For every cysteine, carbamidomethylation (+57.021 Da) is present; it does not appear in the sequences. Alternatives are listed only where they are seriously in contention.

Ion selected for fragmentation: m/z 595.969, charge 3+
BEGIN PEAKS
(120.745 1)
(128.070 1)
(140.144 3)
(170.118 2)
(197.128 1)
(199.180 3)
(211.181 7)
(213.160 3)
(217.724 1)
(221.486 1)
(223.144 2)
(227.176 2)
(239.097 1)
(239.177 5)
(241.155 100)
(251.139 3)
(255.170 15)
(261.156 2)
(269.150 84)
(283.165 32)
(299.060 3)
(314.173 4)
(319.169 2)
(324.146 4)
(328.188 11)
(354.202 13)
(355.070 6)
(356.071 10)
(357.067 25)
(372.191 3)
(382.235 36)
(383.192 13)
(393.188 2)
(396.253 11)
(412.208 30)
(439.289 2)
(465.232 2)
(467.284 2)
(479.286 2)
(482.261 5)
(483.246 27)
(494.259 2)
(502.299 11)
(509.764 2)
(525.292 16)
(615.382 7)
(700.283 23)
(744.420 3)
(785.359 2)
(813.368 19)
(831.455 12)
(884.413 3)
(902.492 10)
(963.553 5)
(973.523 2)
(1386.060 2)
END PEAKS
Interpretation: WHFDNIAASEILQNK (confidence 0.99)
Formula: C81H120N22O24 | Bonds covered: 9 of 14 | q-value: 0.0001 | Stretches of unproven order: W1-H2, F3-N5, L12-Q13, N14-K15
Peak identities: 261.156 = y2, 502.299 = y4, 615.382 = y5, 744.420 = y6, 831.455 = y7, 902.492 = y8, 973.523 = y9, 324.146 = b2, 700.283 = b5, 813.368 = b6, 884.413 = b7, 372.191 = y3-NH3

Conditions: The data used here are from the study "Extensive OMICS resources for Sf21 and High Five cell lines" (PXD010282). Species in the dataset: Spodoptera frugiperda and Trichoplusia ni. Conditions of this sample: strain: High Five; material: cells; extract: tryptic peptides, high pH reversed-phase prefractionated; method: MaxQuant Andromeda peak list, HCD FTMS. Digestion: trypsin. Charge deconvolution was applied to those fragments whose charge was readable.